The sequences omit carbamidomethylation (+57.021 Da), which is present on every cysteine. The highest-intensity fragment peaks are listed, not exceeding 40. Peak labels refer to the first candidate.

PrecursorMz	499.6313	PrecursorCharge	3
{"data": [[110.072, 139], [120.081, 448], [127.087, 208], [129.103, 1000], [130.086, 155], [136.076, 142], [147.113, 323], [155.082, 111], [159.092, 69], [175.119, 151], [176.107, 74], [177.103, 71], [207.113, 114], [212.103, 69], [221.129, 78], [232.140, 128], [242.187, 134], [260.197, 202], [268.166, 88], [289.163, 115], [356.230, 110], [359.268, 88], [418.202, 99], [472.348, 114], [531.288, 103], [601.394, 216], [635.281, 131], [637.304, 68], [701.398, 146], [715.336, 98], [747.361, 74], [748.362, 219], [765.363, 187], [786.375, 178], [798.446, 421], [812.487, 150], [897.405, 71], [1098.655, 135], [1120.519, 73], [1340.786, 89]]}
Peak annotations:
y1-H2O 129.103
y1-NH3 130.086
y1 147.113
b2 242.187
b3 356.230
y3 359.268
y4 472.348
y5 601.394
y7-NH3 812.487
Likeliest peptide: IKNPNTGK[Carbamyl]EIIVK (0.85) / none of these (0.15)
Theoretical neutral mass: 1495.8722 Da; Error: -0.1 ppm; Backbone bonds with an ion: 6 of 12; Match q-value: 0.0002; Neutral mass: 1495.872 Da

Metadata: Source species: Enterobacter cloacae. Conditions of this sample: strain: ATCC 23355; material: cell lysate; extract: streptavidin enrichment of click-labelled proteins. Protein cleavage by trypsin. Run on Q Exactive Plus. Charge deconvolution was applied to those fragments whose charge was readable.